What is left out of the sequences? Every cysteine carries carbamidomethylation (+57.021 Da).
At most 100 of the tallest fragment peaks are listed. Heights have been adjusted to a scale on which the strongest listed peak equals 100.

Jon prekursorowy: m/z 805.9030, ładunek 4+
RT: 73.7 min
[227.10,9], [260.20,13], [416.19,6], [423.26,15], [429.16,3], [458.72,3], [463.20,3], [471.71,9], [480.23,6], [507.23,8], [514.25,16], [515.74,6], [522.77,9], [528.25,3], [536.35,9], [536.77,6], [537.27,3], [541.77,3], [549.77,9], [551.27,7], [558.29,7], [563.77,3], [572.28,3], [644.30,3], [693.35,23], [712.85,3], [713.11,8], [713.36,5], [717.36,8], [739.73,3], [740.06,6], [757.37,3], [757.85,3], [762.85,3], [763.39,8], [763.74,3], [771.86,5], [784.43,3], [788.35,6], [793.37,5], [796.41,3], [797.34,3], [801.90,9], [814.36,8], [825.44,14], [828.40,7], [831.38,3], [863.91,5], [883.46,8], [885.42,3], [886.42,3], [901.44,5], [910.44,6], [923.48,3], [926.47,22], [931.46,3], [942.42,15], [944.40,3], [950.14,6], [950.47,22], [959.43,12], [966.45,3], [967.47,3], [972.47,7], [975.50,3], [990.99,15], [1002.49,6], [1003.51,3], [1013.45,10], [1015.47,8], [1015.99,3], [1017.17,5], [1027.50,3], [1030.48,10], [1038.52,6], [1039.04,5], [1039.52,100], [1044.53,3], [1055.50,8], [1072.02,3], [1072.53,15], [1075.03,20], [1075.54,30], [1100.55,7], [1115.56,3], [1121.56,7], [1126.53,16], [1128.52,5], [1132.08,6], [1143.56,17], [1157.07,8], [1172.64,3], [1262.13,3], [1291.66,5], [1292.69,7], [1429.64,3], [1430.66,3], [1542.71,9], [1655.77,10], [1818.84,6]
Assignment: [+43.0058]-KQERMDQIAPESDYSLRAYCSILYLK (probable)
Elemental formula: C140H222N38O45S2
Calculated monoisotopic mass: 3219.5693 Da
Error: +4.2 ppm
Matched intensity: 52%
Protein match: MORC family CW-type zinc finger protein 3 (MORC3, Q14149)
Location: 236-261
Measured neutral mass: 3219.583 Da
Stretches of unproven order: Q2-E3, R4-D6, S12-D13, Y14-I22, L25-K26
Annotation: 227.10 int PE, 260.20 y(2), 416.19 b(6) 2+, 423.26 y(3), 429.16 int PESD, 471.71 b(7)-NH3 2+, 480.23 b(7) 2+, 528.25 b(8)-NH3 2+, 536.35 y(4), 536.77 b(8) 2+, 563.77 b(9)-NH3 2+, 572.28 b(9) 2+, 693.35 y(17) 3+, 814.36 b(6)-NH3, 825.44 y(13) 2+, 831.38 b(6), 926.47 y(15) 2+, 931.46 y(23) 3+, 942.42 b(7)-NH3, 959.43 b(7), 990.99 y(16) 2+, 1017.17 y(25) 3+, 1039.52 y(17) 2+, 1044.53 a(8), 1055.50 b(8)-NH3, 1072.53 b(8), 1075.03 y(18) 2+, 1075.54 y(18) 2+ isotope, 1115.56 a(9), 1126.53 b(9)-NH3, 1143.56 b(9)

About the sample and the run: The material is from Homo sapiens. Sample conditions: strain: U2OS; treatment: hydroxyurea; time: 24 h; extract: His10-SUMO-2 conjugate purification (denaturing). For digestion, trypsin was used. The data were collected using HCD fragmentation.